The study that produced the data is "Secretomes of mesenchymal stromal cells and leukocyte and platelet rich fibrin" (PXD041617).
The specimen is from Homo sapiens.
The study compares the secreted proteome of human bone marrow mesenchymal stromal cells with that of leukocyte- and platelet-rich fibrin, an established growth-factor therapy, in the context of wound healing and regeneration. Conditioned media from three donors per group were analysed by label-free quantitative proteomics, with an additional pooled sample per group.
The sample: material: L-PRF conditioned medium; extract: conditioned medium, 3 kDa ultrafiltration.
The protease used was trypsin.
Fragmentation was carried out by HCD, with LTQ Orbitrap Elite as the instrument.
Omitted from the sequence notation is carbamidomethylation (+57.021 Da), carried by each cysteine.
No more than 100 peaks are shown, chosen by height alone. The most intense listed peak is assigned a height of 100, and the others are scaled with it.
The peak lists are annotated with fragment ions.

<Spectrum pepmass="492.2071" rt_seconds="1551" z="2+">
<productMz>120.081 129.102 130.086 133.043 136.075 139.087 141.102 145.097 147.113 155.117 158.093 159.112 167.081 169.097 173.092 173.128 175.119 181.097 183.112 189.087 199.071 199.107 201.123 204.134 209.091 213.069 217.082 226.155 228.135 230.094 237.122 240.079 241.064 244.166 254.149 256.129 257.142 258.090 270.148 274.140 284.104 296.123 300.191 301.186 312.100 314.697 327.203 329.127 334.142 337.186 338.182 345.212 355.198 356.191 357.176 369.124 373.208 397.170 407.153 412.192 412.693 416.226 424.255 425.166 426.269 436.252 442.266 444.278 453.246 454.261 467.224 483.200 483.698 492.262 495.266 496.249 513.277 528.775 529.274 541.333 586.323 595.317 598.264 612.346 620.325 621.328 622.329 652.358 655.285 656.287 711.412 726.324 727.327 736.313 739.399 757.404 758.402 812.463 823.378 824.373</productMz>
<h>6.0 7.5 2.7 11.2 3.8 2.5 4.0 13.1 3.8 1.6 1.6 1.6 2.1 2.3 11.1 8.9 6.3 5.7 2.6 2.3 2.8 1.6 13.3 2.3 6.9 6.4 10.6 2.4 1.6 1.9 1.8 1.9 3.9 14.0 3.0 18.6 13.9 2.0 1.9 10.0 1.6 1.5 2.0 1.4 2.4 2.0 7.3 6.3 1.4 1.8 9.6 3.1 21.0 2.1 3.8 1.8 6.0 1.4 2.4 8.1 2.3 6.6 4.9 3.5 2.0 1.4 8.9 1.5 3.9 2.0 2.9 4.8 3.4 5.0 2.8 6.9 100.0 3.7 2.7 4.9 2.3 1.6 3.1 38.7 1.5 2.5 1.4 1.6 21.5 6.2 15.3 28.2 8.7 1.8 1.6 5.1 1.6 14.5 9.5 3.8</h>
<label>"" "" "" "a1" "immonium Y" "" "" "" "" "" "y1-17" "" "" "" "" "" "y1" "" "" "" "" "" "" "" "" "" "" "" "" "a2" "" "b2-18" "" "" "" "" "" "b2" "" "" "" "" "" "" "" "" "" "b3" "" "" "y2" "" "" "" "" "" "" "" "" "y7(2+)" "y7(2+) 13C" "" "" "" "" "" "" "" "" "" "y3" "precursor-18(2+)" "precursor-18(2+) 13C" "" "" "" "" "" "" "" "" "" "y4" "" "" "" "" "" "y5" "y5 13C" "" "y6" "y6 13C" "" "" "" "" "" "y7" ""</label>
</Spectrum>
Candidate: CPAGMEYR [secure, 99%]
PTMs: only the fixed ones
Theoretical neutral mass: 982.4001 Da
Backbone bonds with an ion: 7 of 7
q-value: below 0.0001
Source protein: von Willebrand factor (VWF, P04275)
Neutral mass: 982.400 Da
Cleavage: one end was not made by the enzyme
Residues whose order the peaks leave open: none